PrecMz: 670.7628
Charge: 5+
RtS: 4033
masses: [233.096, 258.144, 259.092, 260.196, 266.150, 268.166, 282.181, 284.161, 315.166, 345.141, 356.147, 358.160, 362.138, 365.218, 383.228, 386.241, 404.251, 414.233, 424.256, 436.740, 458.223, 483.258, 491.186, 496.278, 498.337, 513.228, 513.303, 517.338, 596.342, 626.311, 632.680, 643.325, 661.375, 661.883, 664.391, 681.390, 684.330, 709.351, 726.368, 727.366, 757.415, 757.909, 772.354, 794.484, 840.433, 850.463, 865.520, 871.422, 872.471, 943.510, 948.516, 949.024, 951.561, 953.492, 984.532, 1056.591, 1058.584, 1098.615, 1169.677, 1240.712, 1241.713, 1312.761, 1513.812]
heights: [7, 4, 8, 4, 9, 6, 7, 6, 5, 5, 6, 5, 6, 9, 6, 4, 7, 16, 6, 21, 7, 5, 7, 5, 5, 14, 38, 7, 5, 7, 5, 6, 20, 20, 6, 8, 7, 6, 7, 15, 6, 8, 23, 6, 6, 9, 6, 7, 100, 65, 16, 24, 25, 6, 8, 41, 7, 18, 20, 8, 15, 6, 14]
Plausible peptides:
1. VVSNLPAITMEEVAPVSVSDAALLAPEEIKEK, probable
Mods: none; Error: +1.1 ppm; Explained intensity: 64%; Bonds covered: 13 of 31; From protein: U3 small nucleolar ribonucleoprotein protein MPP10 (MPHOSPH10, O00566); Neutral mass: 3348.778 Da; Order not shown by the fragments: V1-L5, P6-A7, T9-A14, P15-V16, S17-V18, S19-A21, P26-E28, K30-K32
Fragment matches: y7 (872.471), y8 (943.510), y9 (1056.591), b5 (513.303), y18(2+) iso1 (949.024), y7(2+) (436.740), y10 (1169.677), y18(2+) (948.516), int. VSNL (414.233), y14 (1513.812), int. PVS-H2O (266.150), y16(2+) (850.463), int. EE (259.092), y11 (1240.712), b7 (681.390), int. TM (233.096), y3 (404.251), y4 (517.338), int. PEEIKE (726.368), int. LPA (282.181), b8 (794.484), b3-H2O (268.166), y14(2+) (757.415), int. PEE (356.147), int. PVS (284.161), int. PAIT (383.228), int. TME (362.138), y18(3+) (632.680), int. SNL (315.166), int. EEV (358.160), b5-NH3 (496.278), int. SDAA (345.141), y3-H2O (386.241), y2-H2O (258.144)

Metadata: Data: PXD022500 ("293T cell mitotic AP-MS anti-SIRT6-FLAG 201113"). The sample originates from Homo sapiens. Sample conditions: strain: HEK293T; material: cells; treatment: paclitaxel (mitotic arrest); time: mitosis; medium: DMEM with 10% fetal bovine serum; extract: anti-FLAG immunoprecipitation, in-gel digest. The digest was prepared with trypsin. The instrument was Q Exactive HF, and the fragmentation method was HCD.